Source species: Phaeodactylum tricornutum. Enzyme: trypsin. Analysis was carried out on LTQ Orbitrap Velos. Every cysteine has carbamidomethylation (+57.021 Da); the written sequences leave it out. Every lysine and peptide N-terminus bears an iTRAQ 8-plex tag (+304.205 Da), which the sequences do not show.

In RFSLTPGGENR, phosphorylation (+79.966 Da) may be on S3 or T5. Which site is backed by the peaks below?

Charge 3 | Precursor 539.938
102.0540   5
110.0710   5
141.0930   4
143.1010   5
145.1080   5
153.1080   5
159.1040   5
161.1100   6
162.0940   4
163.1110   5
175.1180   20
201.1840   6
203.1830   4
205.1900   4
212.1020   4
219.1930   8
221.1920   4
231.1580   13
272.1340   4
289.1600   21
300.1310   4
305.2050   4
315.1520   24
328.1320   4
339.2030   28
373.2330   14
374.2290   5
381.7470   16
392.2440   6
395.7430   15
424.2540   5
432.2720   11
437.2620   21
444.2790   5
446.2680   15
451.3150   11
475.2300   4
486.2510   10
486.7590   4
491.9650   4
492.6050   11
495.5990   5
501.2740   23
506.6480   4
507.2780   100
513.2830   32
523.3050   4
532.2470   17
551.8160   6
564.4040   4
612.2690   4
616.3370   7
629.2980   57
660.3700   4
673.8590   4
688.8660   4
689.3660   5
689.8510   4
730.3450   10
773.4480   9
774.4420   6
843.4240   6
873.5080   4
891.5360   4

The ion evidence from y_7 at 730.3450 and y_8 at 843.4240 matches a modified S3 and not a modification on T5. The peptide is RFS(ph)LTPGGENR, with the modification on S3.

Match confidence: very strong
Fragment annotation:
175.1180  y_1
289.1600  y_2
475.2300  y_4
532.2470  y_5
629.2980  y_6
315.1520  y_6 2+
730.3450  y_7
843.4240  y_8
231.1580  b_1 2+
272.1340  y_2-NH3
612.2690  y_6-NH3
339.2030  b_3-H3PO4 2+
395.7430  b_4-H3PO4 2+
891.5360  b_5-H3PO4
446.2680  b_5-H3PO4 2+
486.2510  b_5-H2O 2+
523.3050  b_7-H3PO4 2+
551.8160  b_8-H3PO4 2+
616.3370  b_9-H3PO4 2+
507.2780  precursor-H3PO4 3+
212.1020  internal PGG
102.0540  immonium E